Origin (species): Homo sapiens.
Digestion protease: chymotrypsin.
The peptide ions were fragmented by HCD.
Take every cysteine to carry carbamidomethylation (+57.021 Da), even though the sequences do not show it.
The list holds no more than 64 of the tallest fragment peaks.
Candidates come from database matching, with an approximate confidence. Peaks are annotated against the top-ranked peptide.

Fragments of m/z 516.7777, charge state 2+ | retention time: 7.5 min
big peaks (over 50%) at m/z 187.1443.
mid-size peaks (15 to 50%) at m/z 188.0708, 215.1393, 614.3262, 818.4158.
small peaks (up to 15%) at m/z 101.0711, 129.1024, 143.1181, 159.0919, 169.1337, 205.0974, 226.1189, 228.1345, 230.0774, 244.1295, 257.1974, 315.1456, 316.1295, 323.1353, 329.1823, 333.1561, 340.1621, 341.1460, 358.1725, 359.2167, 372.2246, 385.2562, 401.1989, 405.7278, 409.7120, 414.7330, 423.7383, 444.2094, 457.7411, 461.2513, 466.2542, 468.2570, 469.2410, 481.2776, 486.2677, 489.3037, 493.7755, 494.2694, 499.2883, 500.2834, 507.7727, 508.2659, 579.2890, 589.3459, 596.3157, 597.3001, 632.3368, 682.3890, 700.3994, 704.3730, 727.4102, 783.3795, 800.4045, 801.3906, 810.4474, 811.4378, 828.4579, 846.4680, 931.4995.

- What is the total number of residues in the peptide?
  The peptide is 8 residues long.

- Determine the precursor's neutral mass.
  1031.541 Da, i.e. (m/z − 1.00728) × 2.

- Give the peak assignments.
  y1+ +W: 205.0974
y2+ +Q: 333.1561
y3+ +K: 461.2513
y4+ +K: 589.3459
y5+ +D: 704.3730
y6+ +N: 818.4158
y6++: 409.7120
y7+ +L: 931.4995
y7++: 466.2542
b2+ +TL: 215.1393
b3+ +N: 329.1823
b4+ +D: 444.2094
b6+ +KK: 700.3994
b7+ +Q: 828.4579
b7++: 414.7330
y2-H2O+: 315.1456
y2-NH3+: 316.1295
y6-H2O+: 800.4045
y6-NH3+: 801.3906
y6-NH3++: 401.1989
y7-NH3++: 457.7411
b6-H2O+: 682.3890
b7-H2O+: 810.4474
b7-NH3+: 811.4378
b7-H2O++: 405.7278
a2+: 187.1443
precursor-H2O++: 507.7727
precursor-NH3++: 508.2659
int. LN: 228.1345
int. ND: 230.0774
int. DK: 244.1295
int. KK: 257.1974
int. NDK: 358.1725
int. DKK: 372.2246
int. KKQ: 385.2562
int. NDKK: 486.2677
int. DKKQ: 500.2834
immonium Q: 101.0711
immonium W: 159.0919

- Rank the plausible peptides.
  TLNDKKQW - confident

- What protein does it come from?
  Haptoglobin (HP, P00738), residues 67 to 74 (shared; other genes: 1).